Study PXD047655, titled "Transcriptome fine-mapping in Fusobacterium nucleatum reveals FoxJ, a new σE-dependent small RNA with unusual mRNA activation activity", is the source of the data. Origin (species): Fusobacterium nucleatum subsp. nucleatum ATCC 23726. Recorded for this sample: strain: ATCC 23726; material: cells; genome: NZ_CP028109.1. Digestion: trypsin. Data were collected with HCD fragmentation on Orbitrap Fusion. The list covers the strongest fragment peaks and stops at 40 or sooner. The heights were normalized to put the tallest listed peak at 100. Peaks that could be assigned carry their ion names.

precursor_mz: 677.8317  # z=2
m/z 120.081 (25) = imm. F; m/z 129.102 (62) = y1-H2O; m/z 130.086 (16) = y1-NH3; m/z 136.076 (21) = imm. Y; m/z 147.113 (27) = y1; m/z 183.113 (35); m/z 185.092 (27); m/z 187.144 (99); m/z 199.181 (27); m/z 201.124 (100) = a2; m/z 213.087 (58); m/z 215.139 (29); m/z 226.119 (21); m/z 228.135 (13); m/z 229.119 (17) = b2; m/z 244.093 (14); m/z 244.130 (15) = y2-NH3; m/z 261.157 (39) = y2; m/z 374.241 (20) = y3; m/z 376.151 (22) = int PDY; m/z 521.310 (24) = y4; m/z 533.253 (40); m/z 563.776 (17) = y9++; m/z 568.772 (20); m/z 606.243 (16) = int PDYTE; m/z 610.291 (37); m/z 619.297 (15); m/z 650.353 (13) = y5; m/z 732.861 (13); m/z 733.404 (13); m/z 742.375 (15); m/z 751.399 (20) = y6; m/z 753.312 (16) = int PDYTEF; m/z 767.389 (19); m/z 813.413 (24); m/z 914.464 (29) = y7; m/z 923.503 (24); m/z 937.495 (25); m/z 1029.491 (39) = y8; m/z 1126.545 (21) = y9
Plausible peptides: {"EVPDYTEFLNK": "very high, 99%"}
Mods: none
Elemental formula: C62H91N13O21
Calculated mass: 1353.6452 Da
Explained intensity: 50%
Bonds covered: 9 of 10
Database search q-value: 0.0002
Protein: Glutamyl-tRNA(Gln) amidotransferase subunit A (gatA, Q8R679)
Location: 247-257
Protein's organism: Fusobacterium nucleatum